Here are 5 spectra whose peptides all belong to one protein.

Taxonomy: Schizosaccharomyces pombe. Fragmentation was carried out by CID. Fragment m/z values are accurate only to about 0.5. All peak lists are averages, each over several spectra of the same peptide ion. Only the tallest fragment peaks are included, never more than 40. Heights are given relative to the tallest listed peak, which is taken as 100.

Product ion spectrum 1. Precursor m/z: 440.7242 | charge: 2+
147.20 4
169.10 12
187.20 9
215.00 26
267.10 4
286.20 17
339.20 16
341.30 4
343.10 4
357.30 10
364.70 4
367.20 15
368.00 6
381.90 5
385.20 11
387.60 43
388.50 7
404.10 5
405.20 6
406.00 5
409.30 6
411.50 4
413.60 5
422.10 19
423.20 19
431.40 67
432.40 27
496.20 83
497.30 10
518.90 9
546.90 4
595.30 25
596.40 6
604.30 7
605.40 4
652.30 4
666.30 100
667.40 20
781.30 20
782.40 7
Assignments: 147.20 [y1], 496.20 [y4], 595.30 [y5], 666.30 [y6], 781.30 [y7], 215.00 [b2], 286.20 [b3], 385.20 [b4], 422.10 [y3-NH3], 367.20 [b4-H2O], 187.20 [a2], 431.40 [precursor-H2O++], 497.30 [y4 M+1], 596.40 [y5 M+1], 667.40 [y6 M+1], 782.40 [y7 M+1]
Proposed sequence: VDAVGYEK
Match confidence: firm
Competing matches: none

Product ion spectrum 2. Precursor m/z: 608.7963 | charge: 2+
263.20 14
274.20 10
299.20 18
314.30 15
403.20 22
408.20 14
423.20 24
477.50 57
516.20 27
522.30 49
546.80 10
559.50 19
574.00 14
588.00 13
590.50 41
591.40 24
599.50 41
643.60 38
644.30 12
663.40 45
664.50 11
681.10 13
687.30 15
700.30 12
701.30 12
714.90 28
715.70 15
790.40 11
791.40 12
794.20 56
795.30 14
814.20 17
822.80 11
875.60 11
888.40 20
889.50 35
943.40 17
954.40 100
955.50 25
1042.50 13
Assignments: 274.20 [y2], 403.20 [y3], 516.20 [y4], 663.40 [y5], 794.20 [y6], 954.40 [y7], 477.50 [y7++], 559.50 [y8++], 263.20 [b2], 423.20 [b3], 701.30 [b5], 814.20 [b6], 943.40 [b7], 1042.50 [b8], 599.50 [precursor-H2O++], 664.50 [y5 M+1], 795.30 [y6 M+1], 955.50 [y7 M+1]
Proposed sequence: VYC(cam)MFLEVR
Match confidence: firm
Competing matches: none

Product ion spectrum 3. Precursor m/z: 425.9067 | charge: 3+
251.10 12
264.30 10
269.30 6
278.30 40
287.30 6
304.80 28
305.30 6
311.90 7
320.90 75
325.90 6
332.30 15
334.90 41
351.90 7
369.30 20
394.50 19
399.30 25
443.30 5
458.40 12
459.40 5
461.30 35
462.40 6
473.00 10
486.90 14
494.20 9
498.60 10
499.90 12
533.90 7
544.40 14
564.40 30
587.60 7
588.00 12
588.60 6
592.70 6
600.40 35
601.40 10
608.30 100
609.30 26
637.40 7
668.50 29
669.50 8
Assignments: 332.30 [y3], 461.30 [y4], 608.30 [y5], 304.80 [y5++], 544.40 [y9++], 588.00 [y10++], 458.40 [b4], 278.30 [b5++], 668.50 [b6], 334.90 [b6++], 473.00 [b8++], 443.30 [y4-H2O], 269.30 [b5-H2O++], 325.90 [b6-H2O++], 399.30 [b7-H2O++], 462.40 [y4 M+1], 609.30 [y5 M+1], 669.50 [b6 M+1]
Proposed sequence: TSRLPIFEANK
Match confidence: firm
Competing matches: none

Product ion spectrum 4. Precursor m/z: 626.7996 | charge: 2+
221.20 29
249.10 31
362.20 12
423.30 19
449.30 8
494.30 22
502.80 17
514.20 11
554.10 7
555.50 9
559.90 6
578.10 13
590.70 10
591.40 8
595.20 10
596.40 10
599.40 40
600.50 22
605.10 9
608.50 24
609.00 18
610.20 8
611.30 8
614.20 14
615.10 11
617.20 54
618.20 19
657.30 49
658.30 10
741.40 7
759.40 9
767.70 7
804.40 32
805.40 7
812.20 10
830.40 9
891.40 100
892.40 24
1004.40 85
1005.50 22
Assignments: 423.30 [y3], 494.30 [y4], 657.30 [y5], 804.40 [y6], 891.40 [y7], 1004.40 [y8], 502.80 [y8++], 249.10 [b2], 362.20 [b3], 449.30 [b4], 596.40 [b5], 759.40 [b6], 830.40 [b7], 741.40 [b6-H2O], 221.20 [a2], 658.30 [y5 M+1], 805.40 [y6 M+1], 892.40 [y7 M+1], 1005.50 [y8 M+1]
Proposed sequence: TFISFYAM(ox)EK
Match confidence: firm
Competing matches: none

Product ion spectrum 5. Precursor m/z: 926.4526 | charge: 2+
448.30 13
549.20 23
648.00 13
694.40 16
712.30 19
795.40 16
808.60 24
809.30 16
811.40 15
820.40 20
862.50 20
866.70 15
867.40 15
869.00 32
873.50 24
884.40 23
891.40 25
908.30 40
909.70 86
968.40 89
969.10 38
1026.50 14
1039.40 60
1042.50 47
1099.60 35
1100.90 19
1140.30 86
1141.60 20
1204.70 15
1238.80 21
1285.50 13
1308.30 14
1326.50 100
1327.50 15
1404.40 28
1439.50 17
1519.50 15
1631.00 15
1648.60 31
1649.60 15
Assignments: 448.30 [y4], 549.20 [y5], 648.00 [y6], 968.40 [y8], 1039.40 [y9], 1140.30 [y10], 1326.50 [y11], 1439.50 [y12], 820.40 [y14++], 712.30 [b6], 884.40 [b8], 1204.70 [b10], 1404.40 [b12], 1519.50 [b13], 1648.60 [b14], 811.40 [y14-H2O++], 694.40 [b6-H2O], 795.40 [b7-H2O], 1026.50 [b9-H2O], 1285.50 [b11-H2O], 1327.50 [y11 M+1], 1649.60 [b14 M+1]
Proposed sequence: VLLSLWTAC(cam)C(cam)VTDEGK
Match confidence: firm
Competing matches: none

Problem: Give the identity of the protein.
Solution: Uncharacterized helicase C694.02 (SPAC694.02, Q9P7T8).